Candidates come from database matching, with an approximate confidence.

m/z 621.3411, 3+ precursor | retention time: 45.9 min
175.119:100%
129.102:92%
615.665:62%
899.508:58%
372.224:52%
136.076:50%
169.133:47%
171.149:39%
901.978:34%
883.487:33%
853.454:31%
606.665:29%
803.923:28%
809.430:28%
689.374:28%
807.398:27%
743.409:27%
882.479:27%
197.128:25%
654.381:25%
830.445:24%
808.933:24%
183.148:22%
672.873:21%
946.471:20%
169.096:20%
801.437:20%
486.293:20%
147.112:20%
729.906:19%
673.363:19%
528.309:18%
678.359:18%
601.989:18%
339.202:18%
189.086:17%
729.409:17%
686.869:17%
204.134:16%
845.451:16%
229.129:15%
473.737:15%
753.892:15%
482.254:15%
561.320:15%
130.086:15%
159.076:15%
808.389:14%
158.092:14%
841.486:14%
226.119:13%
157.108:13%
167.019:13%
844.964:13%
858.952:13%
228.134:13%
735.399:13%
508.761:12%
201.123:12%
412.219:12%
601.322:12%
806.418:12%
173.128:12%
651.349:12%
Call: RVTYTGERPIQALMAR
Confidence in the match: 99%
Alternative assignments: nothing close
PTMs: none
Elemental formula: C80H136N26O23S
Monoisotopic mass: 1860.9992 Da
Precursor mass error: +1.2 ppm
Explained intensity: 46%
Residues the ladder does not order: T3-G6, P9-I10
Interpreted peaks:
ion	m/z
imm Y	136.076
y1-H2O	157.108
y1-NH3	158.092
TG internal	159.076
VT-CO internal	173.128
y1	175.119
VT internal	201.123
y2-NH3	229.129
PIQ internal	339.202
b8-NH3++	473.737
b8++	482.254
y9++	528.309
y5	561.320
precursor-NH3+++	615.665
b11++	651.349
b6	678.359
b12++	686.869
y6	689.374
b13++	743.409
y14++	803.923
b7	807.398
b14++	808.933
b14++ isotope	809.430
y15++	853.454
y8-NH3	882.479
y8	899.508
b8-NH3	946.471

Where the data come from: Digestion of the proteins employed trypsin. Peptides were fragmented with HCD and the spectra were recorded on Q Exactive.